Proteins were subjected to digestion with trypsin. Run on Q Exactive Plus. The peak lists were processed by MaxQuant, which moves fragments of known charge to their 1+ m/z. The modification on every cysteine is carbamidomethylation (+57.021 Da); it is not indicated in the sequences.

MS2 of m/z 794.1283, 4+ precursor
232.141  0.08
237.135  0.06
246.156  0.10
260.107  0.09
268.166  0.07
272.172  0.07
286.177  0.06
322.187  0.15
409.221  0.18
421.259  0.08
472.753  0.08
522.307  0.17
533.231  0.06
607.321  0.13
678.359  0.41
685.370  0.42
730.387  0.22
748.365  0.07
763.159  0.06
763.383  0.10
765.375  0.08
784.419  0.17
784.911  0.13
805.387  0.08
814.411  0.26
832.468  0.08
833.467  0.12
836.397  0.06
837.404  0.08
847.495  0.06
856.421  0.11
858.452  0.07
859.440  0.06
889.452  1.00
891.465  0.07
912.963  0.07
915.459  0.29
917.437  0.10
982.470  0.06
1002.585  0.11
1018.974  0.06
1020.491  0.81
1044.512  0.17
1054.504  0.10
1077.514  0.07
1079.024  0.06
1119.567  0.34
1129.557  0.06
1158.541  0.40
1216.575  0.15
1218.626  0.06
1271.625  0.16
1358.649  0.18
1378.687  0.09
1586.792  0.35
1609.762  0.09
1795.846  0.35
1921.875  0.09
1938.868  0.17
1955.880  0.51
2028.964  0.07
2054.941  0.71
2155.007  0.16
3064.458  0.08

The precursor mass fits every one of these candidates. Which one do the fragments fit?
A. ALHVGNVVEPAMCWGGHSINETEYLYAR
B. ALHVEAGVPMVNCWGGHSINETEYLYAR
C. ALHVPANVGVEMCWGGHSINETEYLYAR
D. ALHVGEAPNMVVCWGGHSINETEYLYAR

D (ALHVGEAPNMVVCWGGHSINETEYLYAR).

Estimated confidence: 0.99
Fragment matches: y2 (246.156), y3 (409.221), y4 (522.307), y5 (685.370), y6 (814.411), y7 (915.459), y8 (1044.512), y9 (1158.541), y10 (1271.625), y11 (1358.649), y12 2+ (748.365), y14 (1609.762), y14 2+ (805.387), y15 (1795.846), y16 (1955.880), y17 (2054.941), y18 2+ (1077.514), b3 (322.187), b4 (421.259), b6 (607.321), b7 (678.359), b9 (889.452), b10 (1020.491), b11 (1119.567), b12 (1218.626), y16-NH3 (1938.868), y17-H2O 2+ (1018.974), int(HV) (237.135), int(VC) (260.107)